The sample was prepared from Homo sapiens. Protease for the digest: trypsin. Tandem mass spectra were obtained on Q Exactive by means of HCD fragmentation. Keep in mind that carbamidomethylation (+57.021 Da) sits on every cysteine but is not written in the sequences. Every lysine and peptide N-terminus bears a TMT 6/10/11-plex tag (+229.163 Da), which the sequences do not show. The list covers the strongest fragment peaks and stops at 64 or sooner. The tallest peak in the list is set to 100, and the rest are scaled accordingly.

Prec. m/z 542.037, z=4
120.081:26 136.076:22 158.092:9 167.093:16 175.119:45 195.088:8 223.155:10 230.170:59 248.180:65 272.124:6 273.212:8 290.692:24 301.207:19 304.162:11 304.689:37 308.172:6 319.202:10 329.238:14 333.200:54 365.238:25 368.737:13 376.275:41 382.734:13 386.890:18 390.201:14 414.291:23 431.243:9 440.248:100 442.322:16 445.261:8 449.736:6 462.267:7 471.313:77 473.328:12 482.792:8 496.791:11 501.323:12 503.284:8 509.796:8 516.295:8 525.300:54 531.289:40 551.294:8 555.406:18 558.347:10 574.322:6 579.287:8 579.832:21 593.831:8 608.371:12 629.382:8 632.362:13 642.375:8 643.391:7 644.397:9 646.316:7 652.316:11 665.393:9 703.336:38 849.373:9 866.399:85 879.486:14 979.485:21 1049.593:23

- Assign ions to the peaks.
  175.119 [y1]; 304.162 [y2]; 531.289 [y4]; 646.316 [y5]; 703.336 [y6]; 866.399 [y7]; 979.485 [y8]; 301.207 [b1]; 414.291 [b2]; 471.313 [b3]; 608.371 [b4]; 304.689 [b4^2+]; 665.393 [b5]; 333.200 [b5^2+]; 382.734 [b6^2+]; 879.486 [b7]; 440.248 [b7^2+]; 496.791 [b8^2+]; 1049.593 [b9]; 525.300 [b9^2+]; 593.831 [b10^2+]; 158.092 [y1-17]; 849.373 [y7-17]; 431.243 [b7-18^2+]; 516.295 [b9-18^2+]; 273.212 [a1]; 167.093 [internal GH-28]; 195.088 [internal GH]; 272.124 [internal GVD]; 308.172 [internal LGH]; 136.076 [imm(Y)]; 230.170 [intact tag]

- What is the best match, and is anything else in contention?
  ALGHGVDLGHIYGDNLER
How sure: 99%

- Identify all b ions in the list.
  b1, b2, b3, b4, b5, b6, b7, b8, b9 and b10.

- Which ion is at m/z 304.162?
  For m/z 304.162, the assignment is y2: the last 2 residues (ER), charge 1+.